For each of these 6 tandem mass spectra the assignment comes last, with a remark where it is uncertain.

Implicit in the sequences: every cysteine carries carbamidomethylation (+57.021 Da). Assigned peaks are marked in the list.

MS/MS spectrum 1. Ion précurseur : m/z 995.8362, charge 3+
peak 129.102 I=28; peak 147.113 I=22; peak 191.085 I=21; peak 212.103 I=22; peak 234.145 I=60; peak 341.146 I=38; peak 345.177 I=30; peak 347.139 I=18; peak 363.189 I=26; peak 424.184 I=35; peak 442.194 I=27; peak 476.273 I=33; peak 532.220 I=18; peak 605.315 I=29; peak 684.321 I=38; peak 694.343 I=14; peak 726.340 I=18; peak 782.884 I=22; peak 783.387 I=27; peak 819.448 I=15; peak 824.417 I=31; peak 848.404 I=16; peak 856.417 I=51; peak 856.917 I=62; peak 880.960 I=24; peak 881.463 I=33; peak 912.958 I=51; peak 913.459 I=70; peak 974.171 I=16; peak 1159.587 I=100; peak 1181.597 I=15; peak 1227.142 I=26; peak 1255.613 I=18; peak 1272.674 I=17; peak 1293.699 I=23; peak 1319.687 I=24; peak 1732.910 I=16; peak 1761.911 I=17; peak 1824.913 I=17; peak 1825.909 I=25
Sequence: unassigned
Measured neutral mass: 2984.487 Da

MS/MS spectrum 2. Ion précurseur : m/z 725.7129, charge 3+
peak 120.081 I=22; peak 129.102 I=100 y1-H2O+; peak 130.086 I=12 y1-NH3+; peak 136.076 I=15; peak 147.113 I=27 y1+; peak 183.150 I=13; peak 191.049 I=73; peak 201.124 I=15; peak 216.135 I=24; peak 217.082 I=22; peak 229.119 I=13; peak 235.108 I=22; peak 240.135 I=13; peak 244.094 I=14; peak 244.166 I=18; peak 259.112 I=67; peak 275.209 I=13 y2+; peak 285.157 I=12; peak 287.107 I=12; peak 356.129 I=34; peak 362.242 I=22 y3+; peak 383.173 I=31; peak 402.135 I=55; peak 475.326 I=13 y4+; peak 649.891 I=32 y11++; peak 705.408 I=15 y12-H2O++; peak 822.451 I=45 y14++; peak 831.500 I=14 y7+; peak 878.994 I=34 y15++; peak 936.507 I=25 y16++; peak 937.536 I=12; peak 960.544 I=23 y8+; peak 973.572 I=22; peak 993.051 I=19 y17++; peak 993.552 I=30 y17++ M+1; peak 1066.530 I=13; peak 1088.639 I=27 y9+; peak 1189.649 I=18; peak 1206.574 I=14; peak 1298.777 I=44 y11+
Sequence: [Acetyl]-M[Oxidation]LDLSEEPIKENIEISKK at M+1, probability 99%
Modifications: acetylation on the N-terminus and oxidation on M1
Explained intensity: 47%
Cleavages seen: 12 of 17
Measured neutral mass: 2174.117 Da (M+1 peak)

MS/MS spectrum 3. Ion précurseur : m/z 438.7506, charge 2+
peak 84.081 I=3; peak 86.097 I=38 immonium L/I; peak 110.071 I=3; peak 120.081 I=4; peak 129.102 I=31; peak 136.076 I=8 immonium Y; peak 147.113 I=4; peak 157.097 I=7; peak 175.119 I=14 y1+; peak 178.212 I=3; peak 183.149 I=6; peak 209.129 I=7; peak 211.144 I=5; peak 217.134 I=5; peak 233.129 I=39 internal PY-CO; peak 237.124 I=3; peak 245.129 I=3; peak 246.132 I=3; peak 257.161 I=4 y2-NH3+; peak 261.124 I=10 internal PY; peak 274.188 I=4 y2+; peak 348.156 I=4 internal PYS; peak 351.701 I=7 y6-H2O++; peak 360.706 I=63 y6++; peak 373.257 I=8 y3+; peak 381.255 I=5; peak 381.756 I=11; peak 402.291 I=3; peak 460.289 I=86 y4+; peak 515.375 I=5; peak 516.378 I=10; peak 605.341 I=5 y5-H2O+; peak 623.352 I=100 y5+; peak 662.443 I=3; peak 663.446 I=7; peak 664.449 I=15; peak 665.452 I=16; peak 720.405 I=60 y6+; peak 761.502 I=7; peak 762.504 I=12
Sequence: [Acetyl]-IPYSVVR at M+1, probability 90%
Modifications: acetylation on the N-terminus
Explained intensity: 71%
Cleavages seen: 6 of 6
Measured neutral mass: 875.487 Da (M+1 peak)

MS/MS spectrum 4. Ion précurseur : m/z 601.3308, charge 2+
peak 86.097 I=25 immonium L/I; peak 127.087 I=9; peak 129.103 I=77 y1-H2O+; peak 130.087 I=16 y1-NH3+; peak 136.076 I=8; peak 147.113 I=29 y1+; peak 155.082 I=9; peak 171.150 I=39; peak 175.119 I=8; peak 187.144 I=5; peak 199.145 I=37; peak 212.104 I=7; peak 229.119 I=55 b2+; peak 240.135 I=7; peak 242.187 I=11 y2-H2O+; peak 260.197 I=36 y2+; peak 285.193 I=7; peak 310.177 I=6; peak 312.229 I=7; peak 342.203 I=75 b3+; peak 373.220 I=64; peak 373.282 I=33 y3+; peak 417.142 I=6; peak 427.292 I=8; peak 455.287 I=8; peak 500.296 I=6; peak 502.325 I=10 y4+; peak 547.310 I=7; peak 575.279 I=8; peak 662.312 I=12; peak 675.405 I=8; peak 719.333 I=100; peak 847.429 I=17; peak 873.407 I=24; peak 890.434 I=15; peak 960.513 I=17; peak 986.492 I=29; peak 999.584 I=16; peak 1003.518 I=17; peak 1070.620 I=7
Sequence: LDIN[Deamidated]KDELIK, probability 75% or LDINKDELIK at M+1, probability 10%
The 1 Da shift has two readings: isotope or deamidation.
Measured neutral mass: 1200.647 Da

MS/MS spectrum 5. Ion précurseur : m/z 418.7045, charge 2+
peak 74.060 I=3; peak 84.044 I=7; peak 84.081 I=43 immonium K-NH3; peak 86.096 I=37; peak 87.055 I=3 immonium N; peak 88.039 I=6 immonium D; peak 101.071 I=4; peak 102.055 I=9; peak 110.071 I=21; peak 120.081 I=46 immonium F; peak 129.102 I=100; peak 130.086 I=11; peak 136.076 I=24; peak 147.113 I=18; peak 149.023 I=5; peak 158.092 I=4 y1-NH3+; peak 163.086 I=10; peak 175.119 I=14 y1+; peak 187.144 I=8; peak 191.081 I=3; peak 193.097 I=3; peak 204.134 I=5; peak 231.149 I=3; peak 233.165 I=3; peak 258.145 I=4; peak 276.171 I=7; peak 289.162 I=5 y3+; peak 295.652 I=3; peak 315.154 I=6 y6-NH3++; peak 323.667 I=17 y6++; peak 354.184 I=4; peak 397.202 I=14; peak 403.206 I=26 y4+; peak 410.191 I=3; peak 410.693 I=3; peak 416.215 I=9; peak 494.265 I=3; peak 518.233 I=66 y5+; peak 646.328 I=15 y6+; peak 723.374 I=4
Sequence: [Acetyl]-FKDNGGR at M+1, probability 90%
Modifications: acetylation on the N-terminus
Explained intensity: 43%
Cleavages seen: 5 of 6
Measured neutral mass: 835.394 Da (M+1 peak)

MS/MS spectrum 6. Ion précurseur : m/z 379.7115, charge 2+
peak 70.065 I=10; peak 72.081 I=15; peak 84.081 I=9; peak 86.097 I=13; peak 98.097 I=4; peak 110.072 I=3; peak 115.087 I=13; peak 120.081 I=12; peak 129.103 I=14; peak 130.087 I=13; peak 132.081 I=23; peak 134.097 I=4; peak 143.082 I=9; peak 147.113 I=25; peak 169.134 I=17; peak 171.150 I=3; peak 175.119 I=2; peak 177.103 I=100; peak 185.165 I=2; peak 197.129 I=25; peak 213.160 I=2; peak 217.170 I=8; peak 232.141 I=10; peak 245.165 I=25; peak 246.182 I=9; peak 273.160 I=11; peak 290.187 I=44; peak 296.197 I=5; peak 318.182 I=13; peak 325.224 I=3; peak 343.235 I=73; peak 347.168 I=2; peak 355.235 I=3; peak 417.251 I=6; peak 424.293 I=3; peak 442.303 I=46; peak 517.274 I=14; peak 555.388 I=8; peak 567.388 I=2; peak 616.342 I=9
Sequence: unassigned
Measured neutral mass: 757.408 Da

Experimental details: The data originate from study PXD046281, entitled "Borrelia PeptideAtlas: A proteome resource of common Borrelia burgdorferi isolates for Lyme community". The analysed material came from Borreliella burgdorferi.